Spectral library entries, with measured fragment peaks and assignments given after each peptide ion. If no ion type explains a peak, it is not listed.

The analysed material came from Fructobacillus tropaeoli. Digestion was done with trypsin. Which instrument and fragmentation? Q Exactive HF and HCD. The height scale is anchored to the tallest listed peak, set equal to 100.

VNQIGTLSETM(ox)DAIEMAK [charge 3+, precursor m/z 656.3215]
60.045 12 immonium S
72.081 78 immonium V
74.061 26 y1^2
84.045 16 immonium E-18
84.081 9 immonium K-17
86.097 100 immonium L/I
87.056 5 immonium N
101.071 30 immonium Q
102.056 16 immonium E
104.053 6 immonium M
129.102 15 y1-18
130.086 10 y1-17
131.081 7 internal GT-28
147.113 22 y1
159.076 8 internal GT
187.144 4 internal TL-28
197.091 11 b2-17
197.128 7 internal TL-18
199.071 8 internal SE-18
200.139 4 y2-18
201.122 14 y2-17
214.118 26 b2
214.155 9 internal QI-28
215.139 6 internal TL
217.081 7 internal SE
218.150 21 y2
242.149 8 internal QI
243.108 15 internal NQ
243.134 4 internal IE
249.090 8 internal TM(ox)
254.149 12 internal IGT-18
272.160 6 internal IGT
325.151 6 b3-17
334.105 4 internal M(ox)DA
342.176 38 b3
349.190 17 y3
356.192 7 internal NQI
364.117 4 internal TM(ox)D
455.260 9 b4
460.221 6 y4-18
478.232 21 y4
591.313 13 y5
662.355 8 y6
777.379 8 y7
ID confidence: high, 99%